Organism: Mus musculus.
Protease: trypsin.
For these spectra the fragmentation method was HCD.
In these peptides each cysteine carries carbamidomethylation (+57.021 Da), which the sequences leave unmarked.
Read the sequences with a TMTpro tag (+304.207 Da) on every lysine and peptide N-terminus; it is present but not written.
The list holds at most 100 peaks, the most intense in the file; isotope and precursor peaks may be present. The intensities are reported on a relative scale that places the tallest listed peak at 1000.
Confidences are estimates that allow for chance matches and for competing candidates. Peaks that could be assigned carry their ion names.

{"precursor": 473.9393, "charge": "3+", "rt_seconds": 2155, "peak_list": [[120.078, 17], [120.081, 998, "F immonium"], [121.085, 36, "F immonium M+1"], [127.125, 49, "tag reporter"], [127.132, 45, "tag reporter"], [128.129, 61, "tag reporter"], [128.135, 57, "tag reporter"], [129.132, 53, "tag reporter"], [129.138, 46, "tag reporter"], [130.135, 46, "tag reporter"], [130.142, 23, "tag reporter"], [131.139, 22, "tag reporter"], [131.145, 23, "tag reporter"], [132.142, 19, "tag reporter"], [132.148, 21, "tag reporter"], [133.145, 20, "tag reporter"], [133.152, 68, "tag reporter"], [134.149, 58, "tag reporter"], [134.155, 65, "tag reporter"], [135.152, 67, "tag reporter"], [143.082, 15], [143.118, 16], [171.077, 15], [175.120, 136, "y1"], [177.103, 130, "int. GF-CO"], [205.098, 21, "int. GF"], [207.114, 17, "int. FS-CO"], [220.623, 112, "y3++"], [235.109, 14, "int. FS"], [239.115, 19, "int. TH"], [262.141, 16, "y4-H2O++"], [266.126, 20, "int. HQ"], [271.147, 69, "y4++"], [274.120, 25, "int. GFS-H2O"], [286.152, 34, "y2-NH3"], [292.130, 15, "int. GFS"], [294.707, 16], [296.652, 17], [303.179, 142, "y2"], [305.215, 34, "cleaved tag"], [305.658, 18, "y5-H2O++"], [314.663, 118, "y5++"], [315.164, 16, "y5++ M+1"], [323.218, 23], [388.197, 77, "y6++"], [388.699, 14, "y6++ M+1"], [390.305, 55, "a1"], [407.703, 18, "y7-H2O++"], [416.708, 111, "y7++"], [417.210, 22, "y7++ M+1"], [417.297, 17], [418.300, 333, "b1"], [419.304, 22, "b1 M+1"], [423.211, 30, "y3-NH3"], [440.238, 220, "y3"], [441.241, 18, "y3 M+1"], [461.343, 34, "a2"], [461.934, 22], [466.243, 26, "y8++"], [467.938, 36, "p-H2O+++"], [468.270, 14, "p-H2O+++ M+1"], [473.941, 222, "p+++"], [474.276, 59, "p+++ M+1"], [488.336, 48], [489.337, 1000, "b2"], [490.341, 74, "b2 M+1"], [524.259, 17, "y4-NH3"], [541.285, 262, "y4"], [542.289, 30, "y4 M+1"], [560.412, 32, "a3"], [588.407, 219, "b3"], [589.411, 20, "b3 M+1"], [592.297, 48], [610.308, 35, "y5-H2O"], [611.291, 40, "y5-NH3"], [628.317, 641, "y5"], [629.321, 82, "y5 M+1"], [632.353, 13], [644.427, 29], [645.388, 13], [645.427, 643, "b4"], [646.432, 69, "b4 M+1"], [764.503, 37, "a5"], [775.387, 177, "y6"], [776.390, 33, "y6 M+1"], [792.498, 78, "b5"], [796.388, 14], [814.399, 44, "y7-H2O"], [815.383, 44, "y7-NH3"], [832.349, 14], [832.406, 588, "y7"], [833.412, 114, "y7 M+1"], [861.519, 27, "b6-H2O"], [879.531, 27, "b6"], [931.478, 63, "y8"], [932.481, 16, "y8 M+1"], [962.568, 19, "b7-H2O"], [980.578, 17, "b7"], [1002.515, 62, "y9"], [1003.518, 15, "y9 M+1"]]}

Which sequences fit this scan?
  LAVGFSTHQR: 0.99

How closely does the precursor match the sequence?
The calculated m/z is 473.9391, so the error is +0.4 ppm.

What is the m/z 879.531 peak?
The peak at m/z 879.531 belongs to b6, i.e. the first 6 residues (LAVGFS), charge 1+.

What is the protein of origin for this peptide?
Neurexin-2 (Nrxn2, E9Q7X7), residues 1165 to 1174; the same sequence is also encoded elsewhere (other genes: 2).

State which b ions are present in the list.
b1, b2, b3, b4, b5, b6 and b7.